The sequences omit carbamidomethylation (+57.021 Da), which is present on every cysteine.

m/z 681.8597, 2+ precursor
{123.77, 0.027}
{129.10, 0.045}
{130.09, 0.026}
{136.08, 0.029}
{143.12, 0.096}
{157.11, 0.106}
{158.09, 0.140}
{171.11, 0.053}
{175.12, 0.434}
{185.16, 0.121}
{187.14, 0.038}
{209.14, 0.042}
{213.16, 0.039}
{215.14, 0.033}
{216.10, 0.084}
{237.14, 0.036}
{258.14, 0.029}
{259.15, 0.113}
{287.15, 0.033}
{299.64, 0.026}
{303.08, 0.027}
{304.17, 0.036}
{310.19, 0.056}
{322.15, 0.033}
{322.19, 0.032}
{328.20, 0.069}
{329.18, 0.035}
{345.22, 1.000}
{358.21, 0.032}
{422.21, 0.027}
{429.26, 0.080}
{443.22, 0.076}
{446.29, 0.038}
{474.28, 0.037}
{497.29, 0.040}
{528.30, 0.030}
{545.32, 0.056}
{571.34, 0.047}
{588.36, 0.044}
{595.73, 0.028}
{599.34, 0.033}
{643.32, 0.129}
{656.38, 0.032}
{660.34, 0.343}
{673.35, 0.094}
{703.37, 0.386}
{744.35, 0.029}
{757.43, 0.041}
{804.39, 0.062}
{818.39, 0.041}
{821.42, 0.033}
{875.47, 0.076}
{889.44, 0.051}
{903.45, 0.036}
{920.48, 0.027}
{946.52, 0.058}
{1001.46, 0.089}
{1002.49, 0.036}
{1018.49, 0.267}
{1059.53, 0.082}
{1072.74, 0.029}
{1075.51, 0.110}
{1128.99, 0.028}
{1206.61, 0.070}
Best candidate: RFGIADGSVDGLR
Match confidence: 99%
Elemental formula: C58H95N19O19; Theoretical neutral mass: 1361.7052 Da; Bonds covered: 10 of 12; Species: Proteus mirabilis; Measured neutral mass: 1361.705 Da
Fragment assignments:
143.12 internal-GI-CO
157.11 y1-H2O
158.09 y1-NH3
171.11 internal-GI
175.12 y1
287.15 b2-NH3
304.17 b2
328.20 y3-NH3
345.22 y3
443.22 y4-NH3
446.29 a4
474.28 b4
528.30 b5-NH3
545.32 b5
643.32 b6-NH3
660.34 b6
673.35 parent-NH3++
703.37 y7
804.39 b8
818.39 y8
875.47 a9
889.44 y9
903.45 b9
1001.46 b10-NH3
1018.49 b10
1059.53 y11
1075.51 b11
1206.61 y12

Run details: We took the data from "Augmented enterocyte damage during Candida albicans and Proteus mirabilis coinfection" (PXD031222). Species in the dataset: Candida albicans and Proteus mirabilis HI4320. Sample details: strain: HI4320; medium: KBM cell culture medium; treatment: none (unconditioned medium); time: 5 h. The digesting enzyme was trypsin. Run on Q Exactive HF.